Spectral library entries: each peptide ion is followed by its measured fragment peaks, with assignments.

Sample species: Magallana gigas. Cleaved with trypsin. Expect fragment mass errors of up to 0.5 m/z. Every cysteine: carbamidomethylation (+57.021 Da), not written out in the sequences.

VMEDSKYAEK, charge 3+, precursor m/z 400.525
(155.16;97)
(175.18;33)
(203.16;117) (a2)
(231.21;80) (b2)
(244.23;30)
(319.79;64) (y5 2+)
(343.18;276) (b3-NH3)
(343.95;74)
(347.28;24) (y3)
(363.39;725) (y6 2+)
(367.52;178) (y9 3+)
(382.74;449)
(383.40;57)
(384.52;25)
(385.16;31)
(387.13;43)
(388.30;45)
(389.28;38)
(391.12;129)
(391.86;258)
(394.09;45)
(419.09;42)
(420.93;38) (y7 2+)
(442.41;27)
(454.43;39)
(457.44;46)
(475.23;154) (b4)
(476.43;330) (y8-H2O 2+)
(485.38;881) (y8 2+)
(486.31;31)
(489.87;26)
(495.82;153)
(510.26;37) (y4)
(550.88;1000) (y9 2+)
(551.68;31)
(557.25;39)
(588.31;25)
(656.34;71)
(685.42;42)
(701.26;39)
Est. probability: 0.99

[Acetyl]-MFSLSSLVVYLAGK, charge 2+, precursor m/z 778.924
(275.27;168) (y3)
(388.35;188) (y4)
(390.25;340) (b3-H2O)
(503.23;436) (b4-H2O)
(504.26;122) (b4-H2O isotope)
(521.22;289) (b4)
(551.35;840) (y5)
(552.34;216) (y5 isotope)
(608.31;244) (b5)
(650.41;473) (y6)
(651.47;166) (y6 isotope)
(659.35;113)
(677.40;170) (b6-H2O)
(692.66;262) (y13 2+)
(749.49;1000) (y7)
(750.51;392) (y7 isotope)
(760.85;163)
(761.50;287)
(769.86;302) (precursor-H2O 2+)
(770.52;205)
(790.35;381) (b7-H2O)
(791.40;136) (b7-H2O isotope)
(808.26;209) (b7)
(862.56;302) (y8)
(863.59;121) (y8 isotope)
(907.48;540) (b8)
(908.51;262) (b8 isotope)
(928.35;182)
(949.58;344) (y9)
(950.61;156) (y9 isotope)
(1006.47;692) (b9)
(1007.48;369) (b9 isotope)
(1036.58;831) (y10)
(1037.58;501) (y10 isotope)
(1169.59;383) (b10)
(1170.57;220) (b10 isotope)
(1282.66;458) (b11)
(1283.70;287) (b11 isotope)
(1353.72;625) (b12)
(1354.70;496) (b12 isotope)
Est. probability: 0.99

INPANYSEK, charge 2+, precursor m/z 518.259
(183.07;19)
(200.11;18)
(211.05;34) (b2-NH3)
(228.12;279) (b2)
(229.13;17)
(272.17;20)
(289.20;61)
(290.29;17)
(363.22;13)
(404.89;269) (y7 2+)
(461.79;42) (y8 2+)
(476.29;15)
(479.49;10)
(481.93;12)
(491.52;13)
(499.56;34)
(500.33;56)
(501.54;22)
(506.13;18)
(506.82;13)
(508.60;69)
(509.46;93) (precursor-H2O 2+)
(510.16;25) (b5)
(541.21;16)
(597.81;14)
(640.35;21) (y5)
(653.10;10)
(662.23;47)
(663.08;30)
(719.12;12)
(808.39;1000) (y7)
(809.48;398) (y7 isotope)
(821.40;17)
(933.37;34)
Est. probability: 0.99